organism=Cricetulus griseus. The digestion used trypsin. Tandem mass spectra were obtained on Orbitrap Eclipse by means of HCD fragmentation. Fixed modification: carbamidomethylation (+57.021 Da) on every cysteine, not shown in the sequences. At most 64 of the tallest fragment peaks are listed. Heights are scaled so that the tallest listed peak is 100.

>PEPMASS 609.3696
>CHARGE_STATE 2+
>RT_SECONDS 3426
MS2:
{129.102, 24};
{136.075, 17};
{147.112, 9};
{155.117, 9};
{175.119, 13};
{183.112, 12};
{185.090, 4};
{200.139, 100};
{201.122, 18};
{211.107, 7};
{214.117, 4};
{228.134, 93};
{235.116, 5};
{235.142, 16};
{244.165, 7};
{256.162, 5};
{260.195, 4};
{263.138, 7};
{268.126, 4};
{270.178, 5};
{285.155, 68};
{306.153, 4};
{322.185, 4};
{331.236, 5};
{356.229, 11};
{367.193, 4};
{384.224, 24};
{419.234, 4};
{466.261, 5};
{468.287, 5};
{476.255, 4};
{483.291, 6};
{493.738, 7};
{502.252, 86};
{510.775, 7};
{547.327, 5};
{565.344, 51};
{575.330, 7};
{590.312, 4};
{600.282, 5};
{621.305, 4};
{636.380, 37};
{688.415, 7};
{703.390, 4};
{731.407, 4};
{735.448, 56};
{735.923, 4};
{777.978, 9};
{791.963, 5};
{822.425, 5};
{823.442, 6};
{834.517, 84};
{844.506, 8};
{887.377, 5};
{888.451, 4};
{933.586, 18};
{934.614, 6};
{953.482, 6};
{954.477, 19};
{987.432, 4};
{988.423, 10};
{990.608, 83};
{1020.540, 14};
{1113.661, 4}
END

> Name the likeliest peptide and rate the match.
NLGVVVAPHALK (confident)

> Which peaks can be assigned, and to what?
[(147.112, "y1"), (260.195, "y2"), (331.236, "y3"), (468.287, "y4"), (565.344, "y5"), (636.380, "y6"), (735.448, "y7"), (834.517, "y8"), (933.586, "y9"), (990.608, "y10"), (228.134, "b2"), (285.155, "b3"), (384.224, "b4"), (483.291, "b5"), (129.102, "y1-H2O"), (211.107, "b2-NH3"), (268.126, "b3-NH3"), (367.193, "b4-NH3"), (466.261, "b5-NH3"), (200.139, "a2"), (356.229, "a4"), (235.116, "internal PH"), (256.162, "internal GVV"), (270.178, "internal LGV"), (306.153, "internal APH"), (322.185, "internal HAL")]